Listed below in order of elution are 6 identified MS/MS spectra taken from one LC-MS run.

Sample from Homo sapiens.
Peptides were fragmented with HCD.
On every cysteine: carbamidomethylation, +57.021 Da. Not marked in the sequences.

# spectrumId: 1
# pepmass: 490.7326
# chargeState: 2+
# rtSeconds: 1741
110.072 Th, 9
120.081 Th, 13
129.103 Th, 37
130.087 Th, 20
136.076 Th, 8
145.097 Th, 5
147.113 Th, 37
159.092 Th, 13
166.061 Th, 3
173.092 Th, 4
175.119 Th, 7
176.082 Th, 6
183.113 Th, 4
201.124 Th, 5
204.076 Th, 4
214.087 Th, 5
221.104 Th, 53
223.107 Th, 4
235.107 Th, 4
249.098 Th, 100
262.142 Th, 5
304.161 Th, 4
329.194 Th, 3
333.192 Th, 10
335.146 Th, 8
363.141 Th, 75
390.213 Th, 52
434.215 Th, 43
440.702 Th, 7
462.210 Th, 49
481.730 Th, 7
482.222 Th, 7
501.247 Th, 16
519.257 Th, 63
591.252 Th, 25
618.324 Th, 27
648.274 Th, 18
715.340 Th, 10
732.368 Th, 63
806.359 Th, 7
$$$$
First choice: (-17.03)-QHNVEGWK
Probability: 99%
Mass error: -0.5 ppm; Intensity explained: 88%; Organism: Homo sapiens
Peak identities: 249.098 -> b2; 363.141 -> b3; 732.368 -> y6; 519.257 -> y4; 221.104 -> a2; 390.213 -> y3; 462.210 -> b4; 434.215 -> a4; 129.103 -> y1-H2O; 147.113 -> y1; 618.324 -> y5; 591.252 -> b5; 130.087 -> y1-NH3; 648.274 -> b6; 501.247 -> y4-H2O; 159.092 -> immonium W; 333.192 -> y2; 715.340 -> y6-NH3; 110.072 -> immonium H; 335.146 -> a3; 482.222 -> parent-NH3 2+; 481.730 -> parent-H2O 2+

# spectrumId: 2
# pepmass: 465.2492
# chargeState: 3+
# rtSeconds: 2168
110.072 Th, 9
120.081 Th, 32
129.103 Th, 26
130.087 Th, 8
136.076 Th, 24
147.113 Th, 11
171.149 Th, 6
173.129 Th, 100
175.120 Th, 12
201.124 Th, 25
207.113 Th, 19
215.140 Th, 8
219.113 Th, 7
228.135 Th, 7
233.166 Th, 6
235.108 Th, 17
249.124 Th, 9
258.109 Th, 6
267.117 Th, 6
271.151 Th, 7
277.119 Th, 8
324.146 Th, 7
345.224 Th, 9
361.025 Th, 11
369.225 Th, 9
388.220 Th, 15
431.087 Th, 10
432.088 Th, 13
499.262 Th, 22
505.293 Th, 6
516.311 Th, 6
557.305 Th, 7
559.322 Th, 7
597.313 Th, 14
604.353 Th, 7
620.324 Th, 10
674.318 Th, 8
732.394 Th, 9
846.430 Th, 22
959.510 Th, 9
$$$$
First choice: SLSFINSEKPSGK
Probability: 99%
Mass error: +0.6 ppm; Intensity explained: 58%; Organism: Homo sapiens
Peak identities: 173.129 -> a2; 120.081 -> immonium F; 129.103 -> y1-H2O; 201.124 -> b2; 846.430 -> y8; 207.113 -> int. SF-CO; 235.108 -> int. SF; 388.220 -> y4; 597.313 -> y11 2+; 147.113 -> y1; 732.394 -> y7; 959.510 -> y9; 130.087 -> y1-NH3; 228.135 -> int. IN; 516.311 -> y5

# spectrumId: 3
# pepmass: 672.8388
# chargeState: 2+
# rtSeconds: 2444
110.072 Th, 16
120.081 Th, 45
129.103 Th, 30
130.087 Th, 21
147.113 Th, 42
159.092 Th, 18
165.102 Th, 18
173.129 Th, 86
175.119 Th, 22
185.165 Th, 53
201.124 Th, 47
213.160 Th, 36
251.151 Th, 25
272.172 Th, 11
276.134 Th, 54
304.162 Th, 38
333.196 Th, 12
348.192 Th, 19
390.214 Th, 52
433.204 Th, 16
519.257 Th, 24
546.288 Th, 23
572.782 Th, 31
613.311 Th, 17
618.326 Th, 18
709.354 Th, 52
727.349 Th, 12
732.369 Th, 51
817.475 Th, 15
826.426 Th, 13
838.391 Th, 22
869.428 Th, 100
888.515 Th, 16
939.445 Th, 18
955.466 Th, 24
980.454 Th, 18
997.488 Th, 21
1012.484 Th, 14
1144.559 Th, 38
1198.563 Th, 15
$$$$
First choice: SIFQHNVEGWK
Probability: 99%
Mass error: +0.6 ppm; Intensity explained: 70%; Organism: Homo sapiens
Peak identities: 869.428 -> y7; 173.129 -> a2; 276.134 -> int. FQ; 390.214 -> y3; 732.369 -> y6; 201.124 -> b2; 120.081 -> immonium F; 147.113 -> y1; 1144.559 -> y9; 572.782 -> y9 2+; 129.103 -> y1-H2O; 519.257 -> y4; 955.466 -> b8; 997.488 -> y8; 130.087 -> y1-NH3; 348.192 -> b3; 980.454 -> y8-NH3; 618.326 -> y5; 159.092 -> immonium W; 613.311 -> b5; 110.072 -> immonium H; 1198.563 -> b10; 1012.484 -> b9; 826.426 -> b7; 333.196 -> y2; 727.349 -> b6

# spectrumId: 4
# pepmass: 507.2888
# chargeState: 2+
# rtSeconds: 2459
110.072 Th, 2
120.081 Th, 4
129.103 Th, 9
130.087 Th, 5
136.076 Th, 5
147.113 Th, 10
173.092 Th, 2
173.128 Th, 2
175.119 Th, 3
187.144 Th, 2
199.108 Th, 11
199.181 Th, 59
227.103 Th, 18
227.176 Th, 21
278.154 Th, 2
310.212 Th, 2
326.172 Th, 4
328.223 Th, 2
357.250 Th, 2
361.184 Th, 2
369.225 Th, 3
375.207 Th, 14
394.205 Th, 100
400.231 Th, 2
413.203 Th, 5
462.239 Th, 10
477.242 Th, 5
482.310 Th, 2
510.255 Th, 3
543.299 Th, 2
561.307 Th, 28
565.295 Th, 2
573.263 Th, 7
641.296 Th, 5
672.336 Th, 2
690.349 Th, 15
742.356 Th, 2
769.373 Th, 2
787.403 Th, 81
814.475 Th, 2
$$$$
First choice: LLPEVSPMK
Probability: 99%
Mass error: +0.3 ppm; Intensity explained: 88%; Organism: Homo sapiens
Peak identities: 394.205 -> y7 2+; 787.403 -> y7; 199.181 -> a2; 561.307 -> y5; 227.176 -> b2; 227.103 -> int. PE; 690.349 -> y6; 375.207 -> y3; 199.108 -> int. PE-CO; 147.113 -> y1; 462.239 -> y4; 129.103 -> y1-H2O; 641.296 -> int. PEVSPM; 130.087 -> y1-NH3; 413.203 -> int. PEVS; 326.172 -> int. PEV; 510.255 -> int. PEVSP; 543.299 -> y5-H2O; 672.336 -> y6-H2O; 278.154 -> y2

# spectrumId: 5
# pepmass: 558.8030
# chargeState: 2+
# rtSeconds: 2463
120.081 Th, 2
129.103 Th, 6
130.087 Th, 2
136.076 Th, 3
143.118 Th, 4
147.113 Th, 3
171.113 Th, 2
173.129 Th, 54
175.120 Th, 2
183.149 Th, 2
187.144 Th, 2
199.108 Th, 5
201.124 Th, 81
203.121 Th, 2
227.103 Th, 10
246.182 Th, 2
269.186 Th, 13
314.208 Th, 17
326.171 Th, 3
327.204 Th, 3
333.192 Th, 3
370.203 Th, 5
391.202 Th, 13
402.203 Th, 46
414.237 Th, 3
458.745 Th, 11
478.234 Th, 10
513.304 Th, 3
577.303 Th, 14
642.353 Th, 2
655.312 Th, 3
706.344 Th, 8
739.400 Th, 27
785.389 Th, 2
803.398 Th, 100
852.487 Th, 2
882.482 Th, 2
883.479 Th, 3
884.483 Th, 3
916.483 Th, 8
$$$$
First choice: SLLPEVSPM(+15.99)K
Probability: 99%
Mass error: +1.6 ppm; Intensity explained: 90%; Organism: Homo sapiens
Peak identities: 803.398 -> y7; 201.124 -> b2; 173.129 -> a2; 402.203 -> y7 2+; 739.400 -> y7-CH4SO; 314.208 -> b3; 577.303 -> y5; 391.202 -> y3; 458.745 -> y8 2+; 478.234 -> y4; 227.103 -> int. PE; 706.344 -> y6; 916.483 -> y8; 129.103 -> y1-H2O; 370.203 -> y7-CH4SO 2+; 199.108 -> int. PE-CO; 147.113 -> y1; 326.171 -> int. PEV; 513.304 -> y5-CH4SO; 327.204 -> y3-CH4SO; 414.237 -> y4-CH4SO; 785.389 -> y7-H2O; 852.487 -> y8-CH4SO; 130.087 -> y1-NH3

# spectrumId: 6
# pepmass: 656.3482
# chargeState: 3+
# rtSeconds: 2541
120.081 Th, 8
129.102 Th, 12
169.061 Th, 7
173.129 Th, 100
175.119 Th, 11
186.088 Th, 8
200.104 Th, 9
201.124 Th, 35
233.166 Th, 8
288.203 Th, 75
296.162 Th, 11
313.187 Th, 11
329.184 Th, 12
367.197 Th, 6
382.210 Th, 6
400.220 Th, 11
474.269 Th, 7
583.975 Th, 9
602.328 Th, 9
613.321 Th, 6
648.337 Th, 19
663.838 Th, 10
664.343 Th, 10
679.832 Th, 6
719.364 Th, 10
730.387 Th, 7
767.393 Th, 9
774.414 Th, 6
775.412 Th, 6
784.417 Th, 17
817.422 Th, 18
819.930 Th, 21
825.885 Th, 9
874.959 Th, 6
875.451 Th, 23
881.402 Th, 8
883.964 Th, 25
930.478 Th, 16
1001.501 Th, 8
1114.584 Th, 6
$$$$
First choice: TVQALQTASHLSQQADLR
Probability: 99%
Mass error: -0.2 ppm; Intensity explained: 74%; Organism: Homo sapiens
Peak identities: 173.129 -> a2; 288.203 -> y2; 201.124 -> b2; 883.964 -> y16 2+; 875.451 -> y16-NH3 2+; 819.930 -> y15 2+; 817.422 -> y7; 784.417 -> y14 2+; 329.184 -> b3; 313.187 -> int. QAL; 175.119 -> y1; 400.220 -> b4; 664.343 -> y12 2+ M+1; 719.364 -> y13-NH3 2+; 663.838 -> y12 2+; 200.104 -> int. QA; 602.328 -> y5; 474.269 -> y4; 730.387 -> y6; 775.412 -> y14-H2O 2+; 874.959 -> y16-H2O 2+; 382.210 -> b4-H2O; 613.321 -> y11 2+